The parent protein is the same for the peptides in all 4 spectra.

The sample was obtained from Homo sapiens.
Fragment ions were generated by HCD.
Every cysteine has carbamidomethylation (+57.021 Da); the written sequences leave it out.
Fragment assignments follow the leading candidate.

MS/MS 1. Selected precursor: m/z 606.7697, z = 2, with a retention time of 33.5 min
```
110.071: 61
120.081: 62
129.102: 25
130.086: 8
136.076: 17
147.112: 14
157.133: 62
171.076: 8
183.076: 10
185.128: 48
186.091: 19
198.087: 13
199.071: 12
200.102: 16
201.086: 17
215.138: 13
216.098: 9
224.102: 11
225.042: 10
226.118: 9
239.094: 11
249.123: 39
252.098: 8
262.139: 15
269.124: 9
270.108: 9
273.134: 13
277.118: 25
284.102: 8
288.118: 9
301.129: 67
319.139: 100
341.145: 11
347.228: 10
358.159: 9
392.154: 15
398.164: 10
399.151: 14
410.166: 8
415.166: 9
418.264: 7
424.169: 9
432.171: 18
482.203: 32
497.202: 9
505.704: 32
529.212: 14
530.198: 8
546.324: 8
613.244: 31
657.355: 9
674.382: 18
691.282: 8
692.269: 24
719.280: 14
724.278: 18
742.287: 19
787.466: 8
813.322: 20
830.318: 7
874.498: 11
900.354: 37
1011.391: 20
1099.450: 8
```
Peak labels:
mz,ion
319.14,y2
482.20,y3
613.24,y4
742.29,y5
813.32,y6
900.35,y7
1099.45,y9
185.13,b2
301.13,y2-H2O
724.28,y5-H2O
398.16,y6-H2O^2
1011.39,y8-NH3
505.70,y8-H2O^2
157.13,a2
183.08,int AE-H2O
198.09,int QS-H2O
200.10,int AQ
201.09,int AE
216.10,int QS
270.11,int SAE-H2O
288.12,int SAE
432.17,int MYH
110.07,Imm-H
136.08,Imm-Y
Sequence: LAQSAEMYHY (prob. 99%)

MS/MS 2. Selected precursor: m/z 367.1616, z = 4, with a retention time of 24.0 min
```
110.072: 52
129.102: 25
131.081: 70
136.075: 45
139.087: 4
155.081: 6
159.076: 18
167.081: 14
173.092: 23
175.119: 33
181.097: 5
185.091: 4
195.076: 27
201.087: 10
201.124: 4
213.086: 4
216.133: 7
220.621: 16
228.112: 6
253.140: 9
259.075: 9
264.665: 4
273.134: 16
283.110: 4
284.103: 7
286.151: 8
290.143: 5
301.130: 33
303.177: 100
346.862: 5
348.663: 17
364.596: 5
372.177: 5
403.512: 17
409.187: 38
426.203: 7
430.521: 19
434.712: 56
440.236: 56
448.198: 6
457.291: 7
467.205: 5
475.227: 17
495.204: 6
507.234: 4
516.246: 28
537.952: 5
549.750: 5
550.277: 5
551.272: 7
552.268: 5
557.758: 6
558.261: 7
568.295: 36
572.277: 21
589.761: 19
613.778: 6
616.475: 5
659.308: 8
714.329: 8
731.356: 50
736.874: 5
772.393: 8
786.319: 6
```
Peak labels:
mz,ion
175.12,y1
303.18,y2
440.24,y3
220.62,y3^2
568.30,y4
731.36,y5
434.71,y6^2
290.14,y6^3
516.25,y7^2
589.76,y8^2
159.08,b2
286.15,y2-NH3
551.27,y4-NH3
714.33,y5-NH3
426.20,y6-NH3^2
557.76,y8-CH4SO^2
131.08,a2
173.09,int AE-CO
201.09,int AE
273.13,int YH-CO
301.13,int YH
110.07,Imm-H
136.08,Imm-Y
558.26,y8-CH4SO^2 iso1
Sequence: SAEM[+15.9949]YHYQHQR (prob. 99%)

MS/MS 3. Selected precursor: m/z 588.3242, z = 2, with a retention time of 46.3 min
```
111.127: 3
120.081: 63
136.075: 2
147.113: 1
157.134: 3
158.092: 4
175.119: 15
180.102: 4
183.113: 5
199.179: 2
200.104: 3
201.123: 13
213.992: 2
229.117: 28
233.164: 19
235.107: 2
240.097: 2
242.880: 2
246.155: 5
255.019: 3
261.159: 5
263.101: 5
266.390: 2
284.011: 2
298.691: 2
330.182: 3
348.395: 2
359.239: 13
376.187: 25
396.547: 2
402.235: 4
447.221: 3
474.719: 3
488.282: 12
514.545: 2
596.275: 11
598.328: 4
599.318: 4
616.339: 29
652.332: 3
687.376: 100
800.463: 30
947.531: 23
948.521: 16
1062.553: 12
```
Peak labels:
mz,ion
175.12,y1
246.16,y2
359.24,y3
488.28,y4
616.34,y5
687.38,y6
800.46,y7
947.53,y8
1062.55,y9
229.12,b2
376.19,b3
158.09,y1-NH3
598.33,y5-H2O
599.32,y5-NH3
201.12,a2
200.10,int AQ
233.16,int FL-CO
235.11,int DF-CO
261.16,int FL
263.10,int DF
447.22,int DFLA
120.08,Imm-F
Sequence: IDFLAQELAR (prob. 99%)

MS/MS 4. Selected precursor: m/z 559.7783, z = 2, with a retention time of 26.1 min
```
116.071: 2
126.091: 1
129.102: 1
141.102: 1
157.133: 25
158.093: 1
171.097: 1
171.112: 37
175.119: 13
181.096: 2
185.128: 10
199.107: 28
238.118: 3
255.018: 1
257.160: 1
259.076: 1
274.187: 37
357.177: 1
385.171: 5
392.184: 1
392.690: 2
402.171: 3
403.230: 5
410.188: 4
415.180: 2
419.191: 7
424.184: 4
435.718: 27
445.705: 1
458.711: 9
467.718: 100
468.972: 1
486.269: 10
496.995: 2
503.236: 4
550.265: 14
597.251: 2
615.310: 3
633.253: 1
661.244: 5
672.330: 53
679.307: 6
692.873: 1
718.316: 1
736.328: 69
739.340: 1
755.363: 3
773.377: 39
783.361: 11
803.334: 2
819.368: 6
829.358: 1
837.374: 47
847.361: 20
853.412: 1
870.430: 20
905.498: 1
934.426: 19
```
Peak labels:
mz,ion
175.12,y1
274.19,y2
403.23,y3
550.27,y4
679.31,y5
736.33,y6
837.37,y7
419.19,y7^2
934.43,y8
467.72,y8^2
503.24,y9^2
185.13,b2
158.09,y1-NH3
257.16,y2-NH3
486.27,y4-CH4SO
615.31,y5-CH4SO
672.33,y6-CH4SO
718.32,y6-H2O
773.38,y7-CH4SO
819.37,y7-H2O
410.19,y7-H2O^2
870.43,y8-CH4SO
435.72,y8-CH4SO^2
458.71,y8-H2O^2
157.13,a2
171.11,int PT-CO
181.10,int PT-H2O
199.11,int PT
385.17,int PTGE
661.24,int PTGEM[+15.9949]E
Sequence: LAPTGEM[+15.9949]EVR (prob. 99%)

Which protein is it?
Neural proliferation differentiation and control protein 1 (NPDC1, Q9NQX5).

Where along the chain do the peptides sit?
IDFLAQELAR (99-108), LAQSAEMYHY (242-251), SAEMYHYQHQR (245-255), LAPTGEMEVR (293-302).

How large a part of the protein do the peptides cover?
10% (34 of 325 residues).